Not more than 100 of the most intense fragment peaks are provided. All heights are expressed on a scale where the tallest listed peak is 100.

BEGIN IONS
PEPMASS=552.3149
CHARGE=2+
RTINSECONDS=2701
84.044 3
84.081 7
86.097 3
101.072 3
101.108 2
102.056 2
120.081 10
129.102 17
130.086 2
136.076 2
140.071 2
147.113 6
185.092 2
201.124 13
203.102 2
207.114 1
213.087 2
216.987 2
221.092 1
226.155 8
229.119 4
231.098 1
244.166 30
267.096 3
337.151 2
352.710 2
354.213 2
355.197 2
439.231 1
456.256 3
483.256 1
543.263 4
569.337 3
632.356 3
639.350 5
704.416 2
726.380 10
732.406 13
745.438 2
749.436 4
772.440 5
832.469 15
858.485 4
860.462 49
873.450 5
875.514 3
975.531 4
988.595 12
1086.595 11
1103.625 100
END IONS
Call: DIARIYQPK
Estimated probability: 99%
Mods: none | Theoretical neutral mass: 1102.6135 Da | Precursor mass error: +1.6 ppm | Share of listed intensity explained: 78% | Protein: Protein FAM98B (FAM98B, Q52LJ0) | Organism: Homo sapiens | Stretches of unproven order: A3-R4
Peaks accounted for: 84.04 = Q-NH3 immonium, 84.08 = K-NH3 immonium, 86.10 = L/I immonium, 101.07 = Q immonium, 101.11 = K immonium, 129.10 = y1-H2O, 130.09 = y1-NH3, 136.08 = Y immonium, 147.11 = y1, 201.12 = a2, 226.16 = y2-H2O, 229.12 = b2, 244.17 = y2, 354.21 = y3-H2O, 355.20 = y3-NH3, 439.23 = b4-NH3, 456.26 = b4, 569.34 = b5, 732.41 = b6, 832.47 = a7, 858.49 = y7-NH3, 860.46 = b7, 875.51 = y7, 988.60 = y8, 1103.63 = precursor

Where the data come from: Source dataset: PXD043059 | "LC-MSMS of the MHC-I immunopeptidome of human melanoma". Derived from Homo sapiens. Sample conditions: extract: MHC class I immunoprecipitated peptides. Note that the peptides were measured with no protease digestion. Source instrument: orbitrap.